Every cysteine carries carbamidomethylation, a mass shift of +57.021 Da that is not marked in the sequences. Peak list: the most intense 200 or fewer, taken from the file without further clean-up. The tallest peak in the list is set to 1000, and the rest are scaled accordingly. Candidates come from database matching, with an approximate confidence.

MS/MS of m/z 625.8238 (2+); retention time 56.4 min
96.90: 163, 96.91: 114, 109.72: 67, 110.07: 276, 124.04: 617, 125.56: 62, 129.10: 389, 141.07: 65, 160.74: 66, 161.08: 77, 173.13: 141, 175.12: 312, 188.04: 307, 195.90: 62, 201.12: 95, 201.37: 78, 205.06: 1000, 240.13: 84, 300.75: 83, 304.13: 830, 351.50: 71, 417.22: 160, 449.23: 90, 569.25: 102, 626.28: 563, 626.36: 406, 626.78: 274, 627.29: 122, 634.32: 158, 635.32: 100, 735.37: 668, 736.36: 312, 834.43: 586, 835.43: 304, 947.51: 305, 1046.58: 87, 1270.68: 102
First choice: GM(ox)VLVTGQTGSGK
Posterior probability: 99%
Monoisotopic mass: 1249.6336 Da; Precursor error: -0.5 ppm; Explained intensity: 54%; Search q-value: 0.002; Observed mass: 1249.633 Da; Stretches of unproven order: G1-M2, G7-Q8, T9-K13
Fragment assignments:
| m/z | ion |
|---|---|
| 129.10 | y1-H2O+ |
| 141.07 | b2-CH4SO+ |
| 173.13 | internal-VT-CO |
| 201.12 | internal-VT |
| 205.06 | b2+ |
| 240.13 | b3-CH4SO+ |
| 304.13 | b3+ |
| 417.22 | b4+ |
| 449.23 | y5+ |
| 634.32 | y7+ |
| 635.32 | y7+ isotope |
| 735.37 | y8+ |
| 834.43 | y9+ |
| 835.43 | y9+ isotope |
| 947.51 | y10+ |
| 1046.58 | y11+ |

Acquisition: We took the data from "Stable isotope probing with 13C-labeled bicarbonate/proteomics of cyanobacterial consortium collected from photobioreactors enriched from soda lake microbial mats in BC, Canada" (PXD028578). The sample: organism: cyanobacterial consortium (Candidatus Phormidium alkaliphilum with heterotrophic bacteria); material: cell pellet; treatment: 13C-bicarbonate (2% 13C); setting: stirred photobioreactor, 16:8 h light:dark. The digesting enzyme was trypsin. Fragment spectra were generated by HCD and measured on Q Exactive.